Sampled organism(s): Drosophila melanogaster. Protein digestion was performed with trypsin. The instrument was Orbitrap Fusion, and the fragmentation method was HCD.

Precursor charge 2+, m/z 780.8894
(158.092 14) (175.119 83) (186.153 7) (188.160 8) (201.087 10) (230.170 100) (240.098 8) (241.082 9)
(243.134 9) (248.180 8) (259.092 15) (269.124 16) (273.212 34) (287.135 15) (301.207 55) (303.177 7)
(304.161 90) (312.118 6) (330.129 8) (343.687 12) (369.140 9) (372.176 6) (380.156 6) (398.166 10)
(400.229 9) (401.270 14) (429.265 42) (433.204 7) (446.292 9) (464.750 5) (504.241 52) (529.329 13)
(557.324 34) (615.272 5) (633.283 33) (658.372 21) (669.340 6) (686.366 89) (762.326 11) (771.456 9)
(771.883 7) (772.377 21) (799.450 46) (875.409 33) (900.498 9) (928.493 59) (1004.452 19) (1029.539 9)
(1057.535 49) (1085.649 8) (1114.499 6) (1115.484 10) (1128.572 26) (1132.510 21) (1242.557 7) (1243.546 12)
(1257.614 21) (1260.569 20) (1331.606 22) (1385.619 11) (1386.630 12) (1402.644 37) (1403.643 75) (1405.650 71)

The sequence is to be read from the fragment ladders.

Converting the precursor at m/z 780.8894 (2+) to neutral mass gives 1559.764 Da.

y ions: C-terminus first, starting mass water plus a proton (19.018):
y1 175.119: +156.101 = R
y2 304.161: +129.042 = E
y3 433.204: +129.043 = E
y4 504.241: +71.037 = A
y5 633.283: +129.042 = E
y6 762.326: +129.043 = E
y7 875.409: +113.083 = L/I
y8 1004.452: +129.043 = E
y9 1132.510: +128.058 = Q
y10 1260.569: +128.059 = Q
Going from the last y ion to the whole peptide (MH+): 300.20 = A with the terminal +229.16

Beginning at a proton (1.007), read the b ions from the N-terminus:
b1 301.207: +300.200 = A with the terminal +229.16
b2 429.265: +128.058 = Q
b3 557.324: +128.059 = Q
b4 686.366: +129.042 = E
b5 799.450: +113.084 = L/I
b6 928.493: +129.043 = E
b7 1057.535: +129.042 = E
b8 1128.572: +71.037 = A
b9 1257.614: +129.042 = E
Step from the final b ion to the whole peptide (MH+ - H2O): 285.15 = possibly E + R, or V + W (order not shown)

Match: (+229.16)-AQQELEEAEER, calculated mass 1559.763 Da. The mass differences alone cannot distinguish L from I.

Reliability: confident, 99%
Peaks accounted for: [(158.092, "y1-NH3"), (175.119, "y1"), (201.087, "int(EA)"), (230.170, "whole tag"), (241.082, "int(EE-H2O)"), (243.134, "int(EL)"), (259.092, "int(EE)"), (273.212, "a1"), (287.135, "y2-NH3"), (301.207, "b1"), (304.161, "y2"), (312.118, "int(EEA-H2O)"), (330.129, "int(EEA)"), (372.176, "int(ELE)"), (401.270, "a2"), (429.265, "b2"), (433.204, "y3"), (504.241, "y4"), (529.329, "a3"), (557.324, "b3"), (615.272, "y5-H2O"), (633.283, "y5"), (658.372, "a4"), (669.340, "b4-NH3"), (686.366, "b4"), (762.326, "y6"), (771.456, "a5"), (771.883, "precursor-H2O++"), (772.377, "precursor-NH3++"), (799.450, "b5"), (875.409, "y7"), (900.498, "a6"), (928.493, "b6"), (1004.452, "y8"), (1029.539, "a7"), (1057.535, "b7"), (1114.499, "y9-H2O"), (1115.484, "y9-NH3"), (1128.572, "b8"), (1132.510, "y9"), (1242.557, "y10-H2O"), (1243.546, "y10-NH3"), (1257.614, "b9"), (1260.569, "y10")]